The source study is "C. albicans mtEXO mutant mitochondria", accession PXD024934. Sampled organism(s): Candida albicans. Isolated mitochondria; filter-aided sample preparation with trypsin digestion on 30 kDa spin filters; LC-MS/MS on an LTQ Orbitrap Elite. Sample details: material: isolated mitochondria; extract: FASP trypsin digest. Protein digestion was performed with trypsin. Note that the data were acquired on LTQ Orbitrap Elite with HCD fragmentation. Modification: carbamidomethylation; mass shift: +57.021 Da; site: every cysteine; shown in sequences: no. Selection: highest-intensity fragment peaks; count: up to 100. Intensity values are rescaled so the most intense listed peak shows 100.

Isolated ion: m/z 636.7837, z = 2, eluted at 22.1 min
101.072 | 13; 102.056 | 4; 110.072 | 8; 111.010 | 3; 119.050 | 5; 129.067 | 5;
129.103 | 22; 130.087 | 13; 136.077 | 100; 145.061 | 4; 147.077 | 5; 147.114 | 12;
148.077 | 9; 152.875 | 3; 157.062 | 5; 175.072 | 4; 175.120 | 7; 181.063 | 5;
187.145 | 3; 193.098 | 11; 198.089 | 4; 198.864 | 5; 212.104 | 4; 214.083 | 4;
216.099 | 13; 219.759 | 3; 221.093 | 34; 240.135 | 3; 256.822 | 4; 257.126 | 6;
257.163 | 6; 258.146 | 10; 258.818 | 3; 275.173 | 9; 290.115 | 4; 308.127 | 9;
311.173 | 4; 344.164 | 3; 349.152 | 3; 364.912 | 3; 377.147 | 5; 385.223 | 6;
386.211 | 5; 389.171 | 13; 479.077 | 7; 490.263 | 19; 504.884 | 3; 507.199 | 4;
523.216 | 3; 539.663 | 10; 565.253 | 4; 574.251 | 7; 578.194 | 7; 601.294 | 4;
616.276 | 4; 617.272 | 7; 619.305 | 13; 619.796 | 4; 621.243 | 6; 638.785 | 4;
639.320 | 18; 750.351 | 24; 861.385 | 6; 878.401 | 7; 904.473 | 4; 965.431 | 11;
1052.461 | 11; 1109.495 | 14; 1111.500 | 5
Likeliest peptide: YGSSQMESQQK [secure, 99%]
Molecular formula: C51H81N15O21S | Matched intensity: 68% | Bonds covered: 9 of 10 | Protein match: Serine/threonine-protein kinase RAD53 (RAD53, A0A1D8PJZ1) | Location: 348-358 | Species: Candida albicans | Residues the ladder does not order: S8-Q9
Fragment annotation:
101.072 → Imm-Q
102.056 → Imm-E
129.103 → y1-H2O
130.087 → y1-NH3
136.077 → Imm-Y
145.061 → int(GS)
147.077 → int(SS-CO)
147.114 → y1
157.062 → int(SS-H2O)
175.072 → int(SS)
193.098 → a2
198.089 → int(SQ-H2O)
216.099 → int(SQ)
221.093 → b2
257.126 → int(QQ)
257.163 → y2-H2O
258.146 → y2-NH3
275.173 → y2
290.115 → b3-H2O
308.127 → b3
377.147 → b4-H2O
385.223 → y3-H2O
386.211 → y3-NH3
490.263 → y4
523.216 → b5
601.294 → y5-H2O
619.305 → y5
750.351 → y6
861.385 → y7-NH3
878.401 → y7
965.431 → y8
1052.461 → y9
1109.495 → y10